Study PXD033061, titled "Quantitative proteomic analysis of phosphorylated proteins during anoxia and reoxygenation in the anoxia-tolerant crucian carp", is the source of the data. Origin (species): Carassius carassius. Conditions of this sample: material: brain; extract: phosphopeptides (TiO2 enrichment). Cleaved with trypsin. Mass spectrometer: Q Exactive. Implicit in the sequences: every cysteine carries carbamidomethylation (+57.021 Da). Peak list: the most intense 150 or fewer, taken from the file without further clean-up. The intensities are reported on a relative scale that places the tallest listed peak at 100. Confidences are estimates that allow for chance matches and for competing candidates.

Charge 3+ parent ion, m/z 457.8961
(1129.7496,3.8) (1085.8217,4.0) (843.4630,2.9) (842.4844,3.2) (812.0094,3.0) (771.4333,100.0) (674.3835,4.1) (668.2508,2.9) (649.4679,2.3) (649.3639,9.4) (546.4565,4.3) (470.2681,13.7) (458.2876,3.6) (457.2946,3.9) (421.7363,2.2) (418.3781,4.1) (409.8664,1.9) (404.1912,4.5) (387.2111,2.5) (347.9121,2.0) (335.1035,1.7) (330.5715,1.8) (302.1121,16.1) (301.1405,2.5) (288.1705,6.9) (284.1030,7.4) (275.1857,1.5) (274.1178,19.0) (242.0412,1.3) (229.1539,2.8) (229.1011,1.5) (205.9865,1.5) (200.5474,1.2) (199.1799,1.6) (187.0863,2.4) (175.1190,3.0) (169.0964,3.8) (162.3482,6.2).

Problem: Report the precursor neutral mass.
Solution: Applying (m/z − 1.00728) × 3 yields 1370.666 Da.

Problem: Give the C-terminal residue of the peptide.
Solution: Residue: arginine (R).

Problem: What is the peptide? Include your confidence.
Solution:
- DWMPAPEEIKR | 99%

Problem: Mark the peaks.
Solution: y1 (175.1190); y5 (674.3835); y6 (771.4333); y7 (842.4844); y7++ (421.7363); y8++ (470.2681); b2 (302.1121); b2-H2O (284.1030); a2 (274.1178); internal PA (169.0964); internal MP (229.1011)

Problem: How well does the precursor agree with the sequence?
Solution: Using the theoretical m/z of 457.8957, one obtains an error of +0.9 ppm.